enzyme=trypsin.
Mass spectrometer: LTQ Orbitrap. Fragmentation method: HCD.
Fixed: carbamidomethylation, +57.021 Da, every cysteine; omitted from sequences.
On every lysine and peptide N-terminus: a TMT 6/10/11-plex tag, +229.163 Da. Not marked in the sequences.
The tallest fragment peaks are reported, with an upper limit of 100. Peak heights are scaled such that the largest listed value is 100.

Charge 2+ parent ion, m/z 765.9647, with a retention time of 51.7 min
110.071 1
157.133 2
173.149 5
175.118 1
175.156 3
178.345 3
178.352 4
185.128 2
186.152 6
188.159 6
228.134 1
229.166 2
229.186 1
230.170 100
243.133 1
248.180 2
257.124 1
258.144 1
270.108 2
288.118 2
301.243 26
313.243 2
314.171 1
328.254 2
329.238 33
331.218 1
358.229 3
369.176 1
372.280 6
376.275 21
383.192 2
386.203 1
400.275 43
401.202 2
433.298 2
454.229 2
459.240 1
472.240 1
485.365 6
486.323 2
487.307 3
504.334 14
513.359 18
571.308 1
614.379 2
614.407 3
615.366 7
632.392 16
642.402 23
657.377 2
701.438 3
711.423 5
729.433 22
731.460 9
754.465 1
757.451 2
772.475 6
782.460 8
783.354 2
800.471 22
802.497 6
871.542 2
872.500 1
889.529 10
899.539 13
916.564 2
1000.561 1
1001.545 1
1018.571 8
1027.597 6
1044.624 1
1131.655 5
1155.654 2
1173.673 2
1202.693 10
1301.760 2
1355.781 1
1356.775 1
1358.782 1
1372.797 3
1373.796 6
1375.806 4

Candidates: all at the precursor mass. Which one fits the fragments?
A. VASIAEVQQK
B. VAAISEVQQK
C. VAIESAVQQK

C, VAIESAVQQK.

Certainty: very high
Fragment assignments: y1 376.28, y2 504.33, y3 632.39, y4 731.46, y5 802.50, y6 889.53, y7 1018.57, y8 1131.66, y9 1202.69, b1 329.24, b2 400.28, b3 513.36, b4 642.40, b5 729.43, b6 800.47, b7 899.54, b8 1027.60, b9 1155.65, y2-H2O 486.32, y2-NH3 487.31, y3-H2O 614.38, y3-NH3 615.37, y6-NH3 872.50, y7-H2O 1000.56, y7-NH3 1001.55, b5-H2O 711.42, b6-H2O 782.46, a1 301.24, a2 372.28, a3 485.37, a4 614.41, a5 701.44, a6 772.48, a7 871.54, precursor-NH3^2 757.45, AI-CO internal 157.13, AI internal 185.13, VQ internal 228.13, IE internal 243.13, QQ internal 257.12, SAV internal 258.14, ESA-H2O internal 270.11, ESA internal 288.12, AIE internal 314.17, SAVQ internal 386.20, AIES internal 401.20, cleaved tag 230.17